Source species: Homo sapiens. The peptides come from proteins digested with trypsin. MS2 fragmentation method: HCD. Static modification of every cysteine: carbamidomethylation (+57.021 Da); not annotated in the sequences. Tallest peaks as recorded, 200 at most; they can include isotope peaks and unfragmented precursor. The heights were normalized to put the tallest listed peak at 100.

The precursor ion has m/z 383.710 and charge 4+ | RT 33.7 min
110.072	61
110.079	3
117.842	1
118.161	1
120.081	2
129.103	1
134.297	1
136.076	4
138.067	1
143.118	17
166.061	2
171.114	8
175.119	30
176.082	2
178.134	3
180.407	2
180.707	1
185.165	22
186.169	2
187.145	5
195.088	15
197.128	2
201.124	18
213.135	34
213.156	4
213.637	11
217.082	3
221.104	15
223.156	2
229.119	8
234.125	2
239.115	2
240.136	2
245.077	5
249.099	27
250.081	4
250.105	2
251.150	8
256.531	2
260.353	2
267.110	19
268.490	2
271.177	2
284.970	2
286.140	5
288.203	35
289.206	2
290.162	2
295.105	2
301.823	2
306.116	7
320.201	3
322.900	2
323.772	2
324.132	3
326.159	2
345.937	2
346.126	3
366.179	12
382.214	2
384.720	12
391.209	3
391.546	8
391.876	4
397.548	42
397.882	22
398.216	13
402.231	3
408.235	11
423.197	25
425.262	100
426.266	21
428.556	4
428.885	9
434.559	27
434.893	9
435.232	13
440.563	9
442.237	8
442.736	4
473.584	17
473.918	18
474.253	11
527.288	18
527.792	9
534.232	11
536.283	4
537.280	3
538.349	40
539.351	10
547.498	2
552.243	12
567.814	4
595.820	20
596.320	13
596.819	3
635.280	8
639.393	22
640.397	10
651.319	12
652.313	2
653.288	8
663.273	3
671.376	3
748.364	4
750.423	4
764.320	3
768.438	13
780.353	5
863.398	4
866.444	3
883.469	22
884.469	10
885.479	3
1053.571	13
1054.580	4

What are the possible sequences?
LVEHGLN[+0.9840]ETIHIR, probability 99%

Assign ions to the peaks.
y3 = 425.262, Imm-H = 110.072, y10(3+) = 397.548, y4 = 538.349, y2 = 288.203, y3(2+) = 213.135, y1 = 175.119, internal-EH-H2O = 249.099, internal-VEHG = 423.197, y7 = 883.469, y10(3+) M+1 = 397.882, a2 = 185.165, y5 = 639.393, y3 M+1 = 426.266, y10(2+) = 595.820, internal-EH = 267.110, internal-VE-CO = 201.124, y12(3+) M+1 = 473.918, y9(2+) = 527.288, y12(3+) = 473.584, internal-GL-CO = 143.118, internal-HG = 195.088, y10(2+) M+1 = 596.320, y9 = 1053.571, y10(3+) M+2 = 398.216, y6 = 768.438, internal-VEH = 366.179, y12(3+) M+2 = 474.253, y3(2+) M+1 = 213.637, y3-NH3 = 408.235, y7 M+1 = 884.469, y4 M+1 = 539.351, y5 M+1 = 640.397, y11(3+) = 440.563, y9(2+) M+1 = 527.792, y7(2+) = 442.237, internal-IH = 251.150, internal-GL = 171.114, internal-VE = 229.119, internal-N[+0.9840]E = 245.077, internal-GLN[+0.9840] = 286.140, y6-H2O = 750.423, y9 M+1 = 1054.580, y7(2+) M+1 = 442.736, b5 = 536.283, internal-EHG = 324.132, y7-NH3 = 866.444, y10(2+) M+2 = 596.819, internal-N[+0.9840]E-CO = 217.082, y7 M+2 = 885.479, internal-N[+0.9840]ET = 346.126, y5(2+) = 320.201, internal-EH-CO = 239.115, b4(2+) = 240.136, y2 M+1 = 289.206, internal-IH-CO = 223.156, internal-EH-H2O M+1 = 250.105, y2-NH3 = 271.177, a2 M+1 = 186.169

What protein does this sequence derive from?
Nucleoporin p54 (NUP54, Q7Z3B4), residues 490 to 502.

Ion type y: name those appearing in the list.
y1, y2, y3, y4, y5, y6, y7, y9, y10, y11 and y12.

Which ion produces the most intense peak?
The peak at m/z 425.262 belongs to y3, i.e. the last 3 residues (HIR), charge 1+.

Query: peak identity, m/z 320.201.
That's y5(2+) at m/z 320.201, in other words the last 5 residues (TIHIR), charge 2+.